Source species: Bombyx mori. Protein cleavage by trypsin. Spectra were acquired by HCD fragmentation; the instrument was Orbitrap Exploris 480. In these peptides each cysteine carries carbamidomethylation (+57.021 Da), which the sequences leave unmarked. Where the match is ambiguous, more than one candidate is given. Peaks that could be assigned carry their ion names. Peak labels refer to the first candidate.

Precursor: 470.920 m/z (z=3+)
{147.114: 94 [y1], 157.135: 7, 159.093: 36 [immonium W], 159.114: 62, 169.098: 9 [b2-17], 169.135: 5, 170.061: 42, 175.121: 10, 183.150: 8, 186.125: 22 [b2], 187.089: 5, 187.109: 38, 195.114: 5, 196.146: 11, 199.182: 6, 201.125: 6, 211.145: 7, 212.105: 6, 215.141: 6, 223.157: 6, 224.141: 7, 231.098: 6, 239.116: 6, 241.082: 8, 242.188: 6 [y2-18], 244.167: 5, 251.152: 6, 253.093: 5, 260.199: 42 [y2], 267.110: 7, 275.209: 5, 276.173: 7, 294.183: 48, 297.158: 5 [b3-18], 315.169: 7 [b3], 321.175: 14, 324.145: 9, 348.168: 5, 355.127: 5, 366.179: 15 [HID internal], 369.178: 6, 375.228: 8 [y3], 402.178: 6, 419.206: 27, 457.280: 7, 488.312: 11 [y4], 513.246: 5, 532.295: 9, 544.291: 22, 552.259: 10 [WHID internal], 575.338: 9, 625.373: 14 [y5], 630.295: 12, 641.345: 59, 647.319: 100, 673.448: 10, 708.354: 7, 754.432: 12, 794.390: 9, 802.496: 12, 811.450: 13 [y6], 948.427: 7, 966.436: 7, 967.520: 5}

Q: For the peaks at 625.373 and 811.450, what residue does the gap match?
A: The peaks are 186.077 apart, matching tryptophan (W) with residue mass 186.079.

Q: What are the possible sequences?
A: {"GKEEGVWHIDLK": "99%"}
Probably mixed in: RFDIDFK, charge 2, m/z 470.75; its peaks: y2 = 294.18, b3 = 419.21, b4 = 532.30, b5 = 647.32, b6 = 794.39